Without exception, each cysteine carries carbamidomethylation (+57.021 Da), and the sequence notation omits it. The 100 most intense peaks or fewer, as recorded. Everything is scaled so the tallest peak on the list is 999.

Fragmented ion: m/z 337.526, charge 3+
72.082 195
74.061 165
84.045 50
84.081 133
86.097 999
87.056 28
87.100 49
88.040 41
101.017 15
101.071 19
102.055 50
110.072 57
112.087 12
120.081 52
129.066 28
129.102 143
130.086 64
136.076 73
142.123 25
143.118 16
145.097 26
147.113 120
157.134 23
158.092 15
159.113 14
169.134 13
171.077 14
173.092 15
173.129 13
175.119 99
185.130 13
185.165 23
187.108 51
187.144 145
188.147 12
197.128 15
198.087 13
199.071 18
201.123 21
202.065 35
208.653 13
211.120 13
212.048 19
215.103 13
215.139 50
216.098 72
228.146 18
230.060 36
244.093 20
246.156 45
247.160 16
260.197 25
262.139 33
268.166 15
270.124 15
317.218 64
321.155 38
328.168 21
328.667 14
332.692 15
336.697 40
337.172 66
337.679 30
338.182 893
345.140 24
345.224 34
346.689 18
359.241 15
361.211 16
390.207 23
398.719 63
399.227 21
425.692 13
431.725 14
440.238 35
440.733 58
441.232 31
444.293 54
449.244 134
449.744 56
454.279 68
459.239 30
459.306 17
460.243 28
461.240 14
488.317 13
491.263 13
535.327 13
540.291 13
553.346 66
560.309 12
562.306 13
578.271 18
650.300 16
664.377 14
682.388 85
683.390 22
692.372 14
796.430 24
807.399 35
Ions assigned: immonium V at 72.082 | y1(2+) at 74.061 | immonium K-17 at 84.081 | immonium L/I at 86.097 | immonium N at 87.056 | immonium L/I iso1 at 87.100 | immonium H at 110.072 | y1-18 at 129.102 | y1-17 at 130.086 | y1 at 147.113 | y3(2+) at 159.113 | a2 at 187.144 | a2 iso1 at 188.147 | b2-18 at 197.128 | internal TN-18 at 198.087 | b2 at 215.139 | internal TN at 216.098 | internal NQ(deam) at 244.093 | y2 at 260.197 | y3 at 317.218 | internal TNQ(deam) at 345.140 | y7-17(2+) at 390.207 | y7(2+) at 398.719 | y8-18(2+) at 440.238 | y8-17(2+) at 440.733 | y8-17(2+) iso1 at 441.232 | y8(2+) at 449.244 | y8(2+) iso1 at 449.744 | y4 at 454.279 | y5 at 553.346 | y6 at 682.388 | y6 iso1 at 683.390 | y7 at 796.430
Shortlist:
- ITNQ(deam)VHGLK, fairly confident, 90%
- ITN(deam)QVHGLK, doubtful, 5%
Chemical formula: C44H75N13O14; Matched intensity: 54%; Cleavages seen: 8 of 8; Taxon: Homo sapiens; Neutral mass: 1009.556 Da; Residues whose order the peaks leave open: none

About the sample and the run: The specimen is from Homo sapiens. Recorded for this sample: material: glioblastoma cell line cells. MS2 fragmentation method: HCD.